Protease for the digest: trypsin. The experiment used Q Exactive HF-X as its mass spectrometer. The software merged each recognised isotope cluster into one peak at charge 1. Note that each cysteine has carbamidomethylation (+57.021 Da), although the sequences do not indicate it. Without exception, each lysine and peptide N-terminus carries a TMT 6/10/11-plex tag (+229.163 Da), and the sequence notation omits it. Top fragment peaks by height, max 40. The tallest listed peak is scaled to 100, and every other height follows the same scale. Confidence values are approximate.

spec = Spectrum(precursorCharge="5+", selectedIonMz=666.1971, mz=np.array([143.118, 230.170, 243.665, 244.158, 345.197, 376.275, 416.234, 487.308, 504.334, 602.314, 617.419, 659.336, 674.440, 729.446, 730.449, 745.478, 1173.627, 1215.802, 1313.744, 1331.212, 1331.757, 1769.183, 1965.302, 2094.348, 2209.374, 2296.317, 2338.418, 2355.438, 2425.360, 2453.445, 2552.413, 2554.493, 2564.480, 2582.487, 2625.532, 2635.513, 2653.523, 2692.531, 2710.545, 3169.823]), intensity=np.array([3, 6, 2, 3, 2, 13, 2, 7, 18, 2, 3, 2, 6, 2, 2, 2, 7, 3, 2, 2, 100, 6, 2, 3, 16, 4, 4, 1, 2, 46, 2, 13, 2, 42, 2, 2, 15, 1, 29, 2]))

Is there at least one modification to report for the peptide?
No modifications to list.

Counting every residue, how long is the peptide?
The peptide is 20 residues long.

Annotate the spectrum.
- 376.275: y1 +K
- 504.334: y2 +Q
- 617.419: y3 +L
- 674.440: y4 +G
- 745.478: y5 +A
- 1215.802: b5
- 1769.183: b8 +PVK
- 1965.302: b10 +PV
- 2094.348: b11 +E
- 2209.374: b12 +D
- 2338.418: b13 +E
- 2453.445: b14 +D
- 2582.487: b15 +E
- 2653.523: b16 +A
- 2710.545: b17 +G
- 487.308: y2-17
- 244.158: y2-17^2+
- 2564.480: b15-18
- 2635.513: b16-18
- 2692.531: b17-18
- 2554.493: a15
- 2625.532: a16
- 230.170: whole tag

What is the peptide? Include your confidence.
SKSPKPVKPVEDEDEAGLQK
Conf.: 99%